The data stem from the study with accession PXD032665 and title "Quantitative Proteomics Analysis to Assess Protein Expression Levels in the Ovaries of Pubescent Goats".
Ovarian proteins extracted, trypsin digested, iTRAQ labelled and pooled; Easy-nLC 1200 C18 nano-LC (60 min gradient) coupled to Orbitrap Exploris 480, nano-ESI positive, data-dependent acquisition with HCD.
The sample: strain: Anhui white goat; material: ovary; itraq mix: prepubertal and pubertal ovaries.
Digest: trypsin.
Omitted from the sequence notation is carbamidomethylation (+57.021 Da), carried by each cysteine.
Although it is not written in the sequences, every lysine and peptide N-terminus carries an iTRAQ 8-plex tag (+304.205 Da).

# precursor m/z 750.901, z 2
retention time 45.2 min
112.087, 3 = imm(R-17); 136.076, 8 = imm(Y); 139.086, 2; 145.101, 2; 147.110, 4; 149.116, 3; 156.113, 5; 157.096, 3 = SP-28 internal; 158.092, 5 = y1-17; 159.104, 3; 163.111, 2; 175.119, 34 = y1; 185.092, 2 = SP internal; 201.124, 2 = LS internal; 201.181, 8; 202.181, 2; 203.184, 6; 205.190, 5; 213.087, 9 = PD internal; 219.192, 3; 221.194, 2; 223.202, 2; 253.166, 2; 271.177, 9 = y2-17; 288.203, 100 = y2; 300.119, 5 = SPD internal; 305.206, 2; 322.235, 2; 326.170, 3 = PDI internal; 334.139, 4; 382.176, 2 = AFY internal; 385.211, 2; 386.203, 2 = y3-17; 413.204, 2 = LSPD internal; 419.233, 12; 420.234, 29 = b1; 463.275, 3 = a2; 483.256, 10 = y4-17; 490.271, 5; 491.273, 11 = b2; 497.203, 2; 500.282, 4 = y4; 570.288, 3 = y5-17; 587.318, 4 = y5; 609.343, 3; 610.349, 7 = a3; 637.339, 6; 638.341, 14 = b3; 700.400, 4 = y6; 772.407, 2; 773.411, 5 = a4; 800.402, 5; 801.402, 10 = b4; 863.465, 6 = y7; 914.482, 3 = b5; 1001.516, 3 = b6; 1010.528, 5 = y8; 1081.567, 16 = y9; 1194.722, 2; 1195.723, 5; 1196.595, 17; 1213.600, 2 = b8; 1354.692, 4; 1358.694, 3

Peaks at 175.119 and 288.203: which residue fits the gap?
Observed difference: 113.084. Matching residue: leucine or isoleucine (L/I). Residue mass: 113.084.

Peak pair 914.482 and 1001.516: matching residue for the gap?
Delta = 87.034; match: serine (S) (residue mass 87.032).

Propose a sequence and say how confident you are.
{"DAFYLSPDIR": 0.99}

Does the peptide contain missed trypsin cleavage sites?
None were missed.

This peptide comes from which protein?
Collagen alpha-3(VI) chain (COL6A3, A0A452F573), residues 2771 to 2780 (other genes whose proteins hold it: 1).

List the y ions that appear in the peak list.
y1, y2, y4, y5, y6, y7, y8 and y9.

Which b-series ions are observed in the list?
b1, b2, b3, b4, b5, b6 and b8.